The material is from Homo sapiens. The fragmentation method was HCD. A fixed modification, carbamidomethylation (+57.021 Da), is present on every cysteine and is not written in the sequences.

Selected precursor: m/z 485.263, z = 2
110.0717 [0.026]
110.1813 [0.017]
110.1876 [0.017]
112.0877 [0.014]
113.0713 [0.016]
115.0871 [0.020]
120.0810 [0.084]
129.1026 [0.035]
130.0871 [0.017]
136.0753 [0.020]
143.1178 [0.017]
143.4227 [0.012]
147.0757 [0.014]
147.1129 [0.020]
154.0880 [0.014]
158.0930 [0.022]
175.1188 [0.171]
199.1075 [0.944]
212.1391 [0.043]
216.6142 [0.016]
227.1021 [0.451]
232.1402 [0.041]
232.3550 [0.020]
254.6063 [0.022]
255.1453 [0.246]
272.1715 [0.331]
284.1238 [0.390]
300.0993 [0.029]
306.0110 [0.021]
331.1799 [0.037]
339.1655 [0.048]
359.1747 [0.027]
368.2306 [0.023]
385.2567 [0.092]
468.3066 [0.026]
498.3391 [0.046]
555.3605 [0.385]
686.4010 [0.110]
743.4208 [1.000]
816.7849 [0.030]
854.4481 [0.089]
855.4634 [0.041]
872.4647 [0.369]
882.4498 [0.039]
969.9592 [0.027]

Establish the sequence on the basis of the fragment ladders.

In neutral form, the 2+ precursor at m/z 485.263 has a mass of 968.511 Da.

y-ion series, C-terminus onward, starting at 19.018 (water plus a proton):
y1 175.1188: +156.1010 = R
y2 272.1715: +97.0527 = P
y3 385.2567: +113.0852 = L/I
y4 498.3391: +113.0824 = L/I
y5 555.3605: +57.0214 = G
y6 686.4010: +131.0405 = M
y7 743.4208: +57.0198 = G
y8 872.4647: +129.0439 = E
Mass difference, last y ion to MH+: 97.05 = P

Take a proton (1.007) as the start and read the b series from the N-terminus:
b2 227.1021: +226.0948 = tentatively E + P, order unknown
b3 284.1238: +57.0217 = G

The matched sequence, PEGMGIIPR, has a theoretical mass of 968.511 Da. The steps do not tell L from I, so the letters chosen there are not shown by the ladders.

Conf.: very high, 99%
Labelled peaks: 112.0877 (immonium R-NH3) | 158.0930 (y1-NH3) | 175.1188 (y1) | 199.1075 (a2) | 227.1021 (b2) | 255.1453 (y2-NH3) | 272.1715 (y2) | 284.1238 (b3) | 359.1747 (int GMGI) | 368.2306 (y3-NH3) | 385.2567 (y3) | 498.3391 (y4) | 555.3605 (y5) | 686.4010 (y6) | 743.4208 (y7) | 854.4481 (y8-H2O) | 872.4647 (y8)